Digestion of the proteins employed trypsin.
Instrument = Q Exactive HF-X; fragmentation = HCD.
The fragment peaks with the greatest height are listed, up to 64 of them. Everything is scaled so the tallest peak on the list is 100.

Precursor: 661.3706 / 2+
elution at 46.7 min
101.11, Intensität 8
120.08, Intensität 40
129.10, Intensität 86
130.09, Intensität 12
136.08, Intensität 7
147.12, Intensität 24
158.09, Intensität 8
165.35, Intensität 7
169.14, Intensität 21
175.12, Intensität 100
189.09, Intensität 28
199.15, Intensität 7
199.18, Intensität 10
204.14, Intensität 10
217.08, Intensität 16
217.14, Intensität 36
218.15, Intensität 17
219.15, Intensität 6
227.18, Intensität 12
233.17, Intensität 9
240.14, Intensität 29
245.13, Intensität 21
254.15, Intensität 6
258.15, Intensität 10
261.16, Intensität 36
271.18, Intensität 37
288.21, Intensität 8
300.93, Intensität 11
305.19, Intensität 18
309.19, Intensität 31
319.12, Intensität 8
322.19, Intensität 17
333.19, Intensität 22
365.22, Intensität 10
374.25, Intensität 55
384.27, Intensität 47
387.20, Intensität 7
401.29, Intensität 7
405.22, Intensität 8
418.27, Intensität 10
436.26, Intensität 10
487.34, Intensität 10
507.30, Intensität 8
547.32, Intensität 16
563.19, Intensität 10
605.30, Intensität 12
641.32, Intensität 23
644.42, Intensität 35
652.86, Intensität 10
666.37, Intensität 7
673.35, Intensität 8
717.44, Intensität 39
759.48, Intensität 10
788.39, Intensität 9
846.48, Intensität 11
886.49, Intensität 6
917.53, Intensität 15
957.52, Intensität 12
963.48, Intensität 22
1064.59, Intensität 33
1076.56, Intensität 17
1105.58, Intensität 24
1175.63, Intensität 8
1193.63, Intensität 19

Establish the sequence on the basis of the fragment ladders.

For the precursor at m/z 661.3706 in charge state 2+, the neutral mass is 1320.727 Da.

The y ions, taken from the C-terminus, build up from water plus a proton (19.018):
y1 147.12: +128.10 = K
y2 218.15: +71.03 = A
y3 365.22: +147.07 = F
y4 436.26: +71.04 = A
y5 507.30: +71.04 = A
y7 717.44: +210.14 = a gap (could be L/I + P, in either order)
y8 846.48: +129.04 = E
y9 917.53: +71.05 = A
y10 1064.59: +147.06 = F
y11 1193.63: +129.04 = E
Interval from the last y ion to the full peptide (MH+): 128.10 = K

b series, read from the N-terminus, beginning at a proton (1.007):
b2 258.15: +257.14 = a gap (could be E + K, or R + T, in either order)
b3 405.22: +147.07 = F
b5 605.30: +200.08 = a gap (could be A + E, in either order)
b? 886.49: +281.19 = residues not identified by this step
b? 957.52: +71.03 = A
b? 1175.63: +218.11 = a gap (could be A + F, in either order)
Beyond the last b ion, up to the whole peptide (MH+, less water): 128.09 = K

So far the sequence reads KEFAE[210.14]AAFAK, with masses in place of the unread parts.

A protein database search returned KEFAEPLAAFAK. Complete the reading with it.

PL accounts for the 210.14 gap (calc. 210.137).
Total: 1320.708 Da calculated, 1320.727 Da from the precursor.

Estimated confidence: 99%
Peak labels:
| m/z | ion |
|---|---|
| 101.11 | a1 |
| 120.08 | imm(F) |
| 129.10 | y1-H2O |
| 130.09 | y1-NH3 |
| 147.12 | y1 |
| 218.15 | y2 |
| 240.14 | b2-H2O |
| 258.15 | b2 |
| 365.22 | y3 |
| 405.22 | b3 |
| 436.26 | y4 |
| 507.30 | y5 |
| 605.30 | b5 |
| 652.86 | parent-NH3++ |
| 717.44 | y7 |
| 846.48 | y8 |
| 886.49 | b8 |
| 917.53 | y9 |
| 957.52 | b9 |
| 1064.59 | y10 |
| 1175.63 | b11 |
| 1193.63 | y11 |